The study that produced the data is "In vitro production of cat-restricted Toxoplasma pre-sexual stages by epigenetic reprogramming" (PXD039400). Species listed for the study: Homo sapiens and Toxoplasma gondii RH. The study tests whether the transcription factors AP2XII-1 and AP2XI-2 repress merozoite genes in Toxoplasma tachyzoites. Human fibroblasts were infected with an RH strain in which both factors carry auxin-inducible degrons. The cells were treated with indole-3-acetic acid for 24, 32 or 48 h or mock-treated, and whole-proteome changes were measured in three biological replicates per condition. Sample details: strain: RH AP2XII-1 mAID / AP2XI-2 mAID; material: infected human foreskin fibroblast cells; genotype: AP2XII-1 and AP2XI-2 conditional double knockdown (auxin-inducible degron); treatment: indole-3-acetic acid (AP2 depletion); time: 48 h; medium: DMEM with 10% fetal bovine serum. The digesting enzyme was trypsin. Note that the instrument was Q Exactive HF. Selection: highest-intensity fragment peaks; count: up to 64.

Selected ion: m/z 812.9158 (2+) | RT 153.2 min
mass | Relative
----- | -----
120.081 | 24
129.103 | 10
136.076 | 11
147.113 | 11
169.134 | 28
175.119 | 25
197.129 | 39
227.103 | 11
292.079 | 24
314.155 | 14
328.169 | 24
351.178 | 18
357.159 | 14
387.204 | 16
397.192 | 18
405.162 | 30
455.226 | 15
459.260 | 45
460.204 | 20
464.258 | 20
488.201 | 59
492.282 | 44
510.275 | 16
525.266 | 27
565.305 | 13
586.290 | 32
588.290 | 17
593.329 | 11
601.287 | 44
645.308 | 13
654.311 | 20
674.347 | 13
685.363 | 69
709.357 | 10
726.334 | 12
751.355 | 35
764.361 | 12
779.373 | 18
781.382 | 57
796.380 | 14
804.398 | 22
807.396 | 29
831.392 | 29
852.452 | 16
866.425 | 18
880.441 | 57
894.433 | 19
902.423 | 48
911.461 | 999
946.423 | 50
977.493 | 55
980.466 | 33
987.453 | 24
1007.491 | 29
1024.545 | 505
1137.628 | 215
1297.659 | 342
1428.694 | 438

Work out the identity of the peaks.
911.461  y8+
1024.545  y9+
1428.694  y12+
1297.659  y11+
1137.628  y10+
685.363  y6+
488.201  b4+
601.287  b5+
197.129  b2+
586.290  y5+
405.162  internal MC(cam)I
169.134  a2+
525.266  internal PEVQA
175.119  y1+
328.169  b3+
292.079  internal MC(cam)
804.398  precursor-NH3++
460.204  a4+
894.433  y8-NH3+
387.204  y3+
227.103  internal PE

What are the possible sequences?
PVMC(cam)ILPEVQAPDR
Confidence: 99%

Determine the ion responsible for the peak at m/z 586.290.
The peak at m/z 586.290 is assigned to y5+, which represents the last 5 residues (QAPDR), charge 1+.

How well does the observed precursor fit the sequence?
Using the theoretical m/z of 812.9129, one obtains an error of +3.5 ppm.

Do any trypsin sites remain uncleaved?
It has none.

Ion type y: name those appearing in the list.
y1, y3, y5, y6, y8, y9, y10, y11 and y12.